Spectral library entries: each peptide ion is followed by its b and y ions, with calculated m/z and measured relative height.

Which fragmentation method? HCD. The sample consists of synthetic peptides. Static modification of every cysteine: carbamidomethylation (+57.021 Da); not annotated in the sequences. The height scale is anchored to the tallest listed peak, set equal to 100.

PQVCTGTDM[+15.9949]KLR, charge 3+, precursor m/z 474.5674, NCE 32
175.119;66.7 (y1),226.119;100.0 (b2),282.170;44.4 (y4++),288.203;33.3 (y2),325.187;27.8 (b3)
339.684;11.1 (y5++),416.298;22.2 (y3),418.718;11.1 (y7++),469.242;22.2 (y8++),485.218;22.2 (b4)
549.258;38.9 (y9++),563.333;27.8 (y4),598.792;16.7 (y10++),662.821;11.1 (y11++),678.360;27.8 (y5)
779.408;11.1 (y6),836.429;27.8 (y7),859.361;11.1 (b8),937.477;27.8 (y8),1097.508;16.7 (y9)

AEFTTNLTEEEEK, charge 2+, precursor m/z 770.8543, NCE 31
147.113;18.0 (y1),201.087;100.0 (b2),276.155;17.0 (y2),348.155;23.0 (b3),405.198;13.0 (y3)
449.203;13.0 (b4),496.233;5.0 (y8++),534.241;23.0 (y4),663.283;26.0 (y5),664.294;7.0 (b6)
670.814;4.0 (y11++),735.336;2.0 (y12++),764.331;84.0 (y6),777.378;5.0 (b7),877.415;38.0 (y7)
878.425;13.0 (b8),991.458;54.0 (y8),1092.505;70.0 (y9),1193.553;59.0 (y10),1340.622;25.0 (y11)

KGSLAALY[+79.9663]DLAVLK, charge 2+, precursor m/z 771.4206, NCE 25
147.113;43.0 (y1),186.124;7.0 (b2),260.197;91.0 (y2),359.265;27.0 (y3),386.240;10.0 (b4)
430.302;10.0 (y4),457.277;40.0 (b5),528.314;7.0 (b6),543.386;46.0 (y5),556.773;23.0 (b10++)
592.292;48.0 (b11++),641.398;15.0 (b7),641.826;19.0 (b12++),901.443;22.0 (y7),999.455;44.0 (b9)
1014.527;29.0 (y8),1085.564;69.0 (y9),1112.539;18.0 (b10),1156.601;30.0 (y10),1183.576;56.0 (b11)
1269.685;6.0 (y11),1282.644;100.0 (b12),1356.717;7.0 (y12),1395.728;42.0 (b13),1413.739;28.0 (y13)

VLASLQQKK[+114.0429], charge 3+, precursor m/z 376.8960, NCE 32
131.081;30.0 (y1++),213.160;81.0 (b2),261.156;30.0 (y1),389.251;100.0 (y2),458.764;12.0 (y7++)
517.309;37.0 (y3),645.368;61.0 (y4),758.452;29.0 (y5),845.484;30.0 (y6),916.521;18.0 (y7)

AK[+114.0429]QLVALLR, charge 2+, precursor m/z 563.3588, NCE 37
175.119;26.0 (y1),288.203;8.0 (y2),314.182;7.0 (b2),401.287;7.0 (y3),442.241;10.0 (b3)
472.324;26.0 (y4),527.840;4.0 (y8++),555.325;2.0 (b4),571.393;22.0 (y5),684.477;48.0 (y6)
812.535;100.0 (y7)

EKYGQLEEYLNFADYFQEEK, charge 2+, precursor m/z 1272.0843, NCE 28
258.145;28.6 (b2),276.155;28.6 (y2),405.198;42.8 (y3),421.208;28.6 (b3),533.257;42.8 (y4)
606.288;14.3 (b5),680.325;57.1 (y5),719.372;28.6 (b6),843.388;100.0 (y6),848.415;28.6 (b7)
958.415;42.8 (y7),977.457;42.8 (b8),1029.452;57.1 (y8),1140.521;28.6 (b9),1143.516;28.6 (y18++)
1176.521;42.8 (y9),1207.563;28.6 (y19++),1253.605;42.8 (b10),1290.564;85.7 (y10),1367.648;14.3 (b11)
1403.648;42.8 (y11),1566.711;28.6 (y12)

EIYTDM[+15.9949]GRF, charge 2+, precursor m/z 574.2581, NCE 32
166.086;13.0 (y1),243.134;27.0 (b2),371.663;9.0 (y6++),379.209;25.0 (y3),453.195;18.0 (y7++)
526.244;44.0 (y4),641.271;76.0 (y5),742.319;96.0 (y6),905.382;100.0 (y7)

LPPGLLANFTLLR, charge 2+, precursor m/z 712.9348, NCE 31
175.119;3.0 (y1),211.144;13.0 (b2),365.218;4.0 (b4),478.302;4.0 (b5),502.335;2.0 (y4)
591.386;1.0 (b6),607.866;16.0 (y11++),649.403;2.0 (y5),656.393;100.0 (y12++),763.446;5.0 (y6)
834.483;10.0 (y7),947.567;8.0 (y8),1060.651;2.0 (y9),1117.673;6.0 (y10),1214.726;49.0 (y11)

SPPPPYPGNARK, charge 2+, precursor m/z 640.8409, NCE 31
147.113;3.0 (y1),185.092;42.0 (b2),282.145;18.0 (b3),321.688;2.0 (y6++),379.198;2.0 (b4)
451.746;11.0 (y8++),500.272;69.0 (y9++),548.799;100.0 (y10++),597.325;26.0 (y11++),642.368;18.0 (y6)
805.432;3.0 (y7),902.484;31.0 (y8),999.537;53.0 (y9),1096.590;86.0 (y10)